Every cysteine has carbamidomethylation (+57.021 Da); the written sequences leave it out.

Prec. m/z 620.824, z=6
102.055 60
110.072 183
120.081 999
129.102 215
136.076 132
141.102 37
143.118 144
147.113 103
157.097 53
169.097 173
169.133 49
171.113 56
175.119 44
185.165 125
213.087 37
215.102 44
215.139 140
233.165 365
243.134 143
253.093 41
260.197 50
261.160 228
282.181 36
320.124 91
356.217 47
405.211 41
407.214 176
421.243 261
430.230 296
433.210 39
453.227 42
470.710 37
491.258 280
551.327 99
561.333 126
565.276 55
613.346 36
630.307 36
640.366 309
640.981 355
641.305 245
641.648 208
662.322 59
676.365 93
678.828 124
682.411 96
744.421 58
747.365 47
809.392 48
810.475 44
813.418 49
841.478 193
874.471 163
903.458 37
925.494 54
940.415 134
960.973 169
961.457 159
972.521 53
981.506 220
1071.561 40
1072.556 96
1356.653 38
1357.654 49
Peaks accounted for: {"Imm-E": 102.055, "Imm-H": 110.072, "Imm-F": 120.081, "Imm-Y": 136.076, "int PA-CO": 141.102, "int PA": 169.097, "y1": 175.119, "int DP": 213.087, "int VD": 215.102, "int LE-CO": 215.139, "a2": 233.165, "int LE": 243.134, "int DH": 253.093, "b2": 261.160, "int PAI": 282.181, "int ILE": 356.217, "y7 2+": 407.214, "y9 2+": 491.258, "y5": 561.333, "int PSKDH": 565.276, "y11 2+": 630.307, "y17 3+": 640.981, "int PSKDHP": 662.322, "y6": 676.365, "y12 2+": 678.828, "y13 2+": 747.365, "y7": 813.418, "y17 2+": 960.973, "y9": 981.506, "y12": 1356.653, "y12 iso1": 1357.654}
Candidate sequences:
1. FLVDSYNKPVPAILEIPSKDHPYDPAHDSVLSR | 0.90
Modifications: none; Chemical formula: C170H259N43O51; Intensity explained: 56%; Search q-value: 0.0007; Observed mass: 3718.900 Da; Residues the ladder does not order: F1-L2, V3-I16, P17-D20, Y23-D24, P25-A26, S29-S32

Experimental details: The digest was prepared with trypsin. The spectra were recorded on Q Exactive.